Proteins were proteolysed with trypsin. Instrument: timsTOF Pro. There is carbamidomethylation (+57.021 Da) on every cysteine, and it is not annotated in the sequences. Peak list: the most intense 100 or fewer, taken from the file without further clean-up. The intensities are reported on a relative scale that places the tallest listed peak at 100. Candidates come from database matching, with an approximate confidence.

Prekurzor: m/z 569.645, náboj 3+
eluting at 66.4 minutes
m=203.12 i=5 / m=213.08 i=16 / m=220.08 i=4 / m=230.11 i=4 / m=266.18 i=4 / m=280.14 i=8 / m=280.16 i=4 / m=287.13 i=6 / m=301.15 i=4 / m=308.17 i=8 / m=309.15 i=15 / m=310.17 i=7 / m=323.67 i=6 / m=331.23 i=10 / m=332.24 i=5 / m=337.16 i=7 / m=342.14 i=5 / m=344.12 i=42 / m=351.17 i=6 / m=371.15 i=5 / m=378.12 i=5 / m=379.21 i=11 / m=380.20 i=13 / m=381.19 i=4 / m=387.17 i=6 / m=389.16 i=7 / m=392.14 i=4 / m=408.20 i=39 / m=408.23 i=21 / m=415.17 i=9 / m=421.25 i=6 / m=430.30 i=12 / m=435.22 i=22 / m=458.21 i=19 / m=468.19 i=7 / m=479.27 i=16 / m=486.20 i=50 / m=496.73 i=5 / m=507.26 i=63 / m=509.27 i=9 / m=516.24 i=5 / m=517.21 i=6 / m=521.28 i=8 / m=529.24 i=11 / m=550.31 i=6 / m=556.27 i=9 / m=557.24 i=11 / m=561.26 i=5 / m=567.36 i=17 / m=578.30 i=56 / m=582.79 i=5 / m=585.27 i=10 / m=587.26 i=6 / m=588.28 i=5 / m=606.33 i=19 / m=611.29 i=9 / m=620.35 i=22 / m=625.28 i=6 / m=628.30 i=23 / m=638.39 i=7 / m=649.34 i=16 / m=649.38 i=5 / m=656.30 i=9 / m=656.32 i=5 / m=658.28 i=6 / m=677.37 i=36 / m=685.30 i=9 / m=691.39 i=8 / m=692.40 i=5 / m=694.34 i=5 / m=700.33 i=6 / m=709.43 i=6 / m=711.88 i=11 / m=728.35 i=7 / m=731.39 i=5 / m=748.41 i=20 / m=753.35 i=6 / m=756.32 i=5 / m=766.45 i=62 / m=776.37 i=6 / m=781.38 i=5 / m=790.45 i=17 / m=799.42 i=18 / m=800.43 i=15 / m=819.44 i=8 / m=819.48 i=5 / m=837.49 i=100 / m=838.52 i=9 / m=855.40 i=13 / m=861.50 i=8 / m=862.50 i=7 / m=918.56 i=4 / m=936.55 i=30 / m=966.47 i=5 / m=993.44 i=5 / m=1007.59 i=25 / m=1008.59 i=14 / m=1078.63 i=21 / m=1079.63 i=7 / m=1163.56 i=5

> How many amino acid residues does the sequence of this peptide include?
18 residues.

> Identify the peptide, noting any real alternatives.
ITAPDMAAVAGAAHVAIK 99%

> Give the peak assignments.
internal AAH at 280.14; internal AHV at 308.17; y(3) at 331.23; internal GAAH at 337.16; internal PDM at 344.12; internal AAHV at 379.21; internal APDM at 415.17; internal HVAI at 421.25; y(4) at 430.30; internal PDMAA at 486.20; y(5) at 567.36; internal PDMAAV at 585.27; b(6)-H2O at 611.29; y(6) at 638.39; y(7)-NH3 at 692.40; b(7) at 700.33; y(7) at 709.43; b(8)-H2O at 753.35; y(8) at 766.45; y(9) at 837.49; y(10) at 936.55; y(11) at 1007.59; y(11) M+1 at 1008.59; y(12) at 1078.63; y(12) M+1 at 1079.63